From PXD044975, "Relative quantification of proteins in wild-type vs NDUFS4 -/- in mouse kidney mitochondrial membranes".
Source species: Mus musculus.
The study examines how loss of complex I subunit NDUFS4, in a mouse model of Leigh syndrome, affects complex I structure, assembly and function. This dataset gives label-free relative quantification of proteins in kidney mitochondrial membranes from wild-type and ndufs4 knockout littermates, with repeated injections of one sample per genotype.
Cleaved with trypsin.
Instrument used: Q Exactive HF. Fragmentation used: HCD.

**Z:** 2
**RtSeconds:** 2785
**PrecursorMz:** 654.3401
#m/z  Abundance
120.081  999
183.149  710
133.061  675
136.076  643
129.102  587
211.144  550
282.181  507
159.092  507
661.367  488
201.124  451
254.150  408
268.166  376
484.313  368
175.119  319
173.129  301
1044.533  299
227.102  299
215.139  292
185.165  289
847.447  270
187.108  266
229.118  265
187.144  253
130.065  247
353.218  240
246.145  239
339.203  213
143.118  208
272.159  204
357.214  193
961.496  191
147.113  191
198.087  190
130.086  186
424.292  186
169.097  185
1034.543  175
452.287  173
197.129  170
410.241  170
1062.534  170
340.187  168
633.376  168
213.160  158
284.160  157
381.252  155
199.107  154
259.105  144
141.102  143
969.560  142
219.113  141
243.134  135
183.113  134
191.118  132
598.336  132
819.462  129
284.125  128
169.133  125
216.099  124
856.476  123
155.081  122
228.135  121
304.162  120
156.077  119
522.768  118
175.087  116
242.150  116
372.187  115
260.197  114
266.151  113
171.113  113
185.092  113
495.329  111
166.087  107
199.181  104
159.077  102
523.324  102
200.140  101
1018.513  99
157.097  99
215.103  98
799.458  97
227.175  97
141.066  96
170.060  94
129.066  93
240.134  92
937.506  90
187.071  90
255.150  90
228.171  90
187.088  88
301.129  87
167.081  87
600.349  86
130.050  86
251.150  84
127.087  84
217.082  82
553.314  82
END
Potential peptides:
* LRDYIWNTLN 0.99
Elemental formula: C60H90N16O17
Bond coverage: 5 of 9
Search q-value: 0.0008
Stretches of unproven order: L1-I5
Labelled peaks:
133.06,y1
136.08,imm(Y)
159.09,imm(W)
228.14,y2-H2O
229.12,y2-NH3
246.15,y2
522.77,b8-H2O 2+
633.38,a5
661.37,b5
847.45,b6
961.50,b7
1034.54,a8
1044.53,b8-H2O
1062.53,b8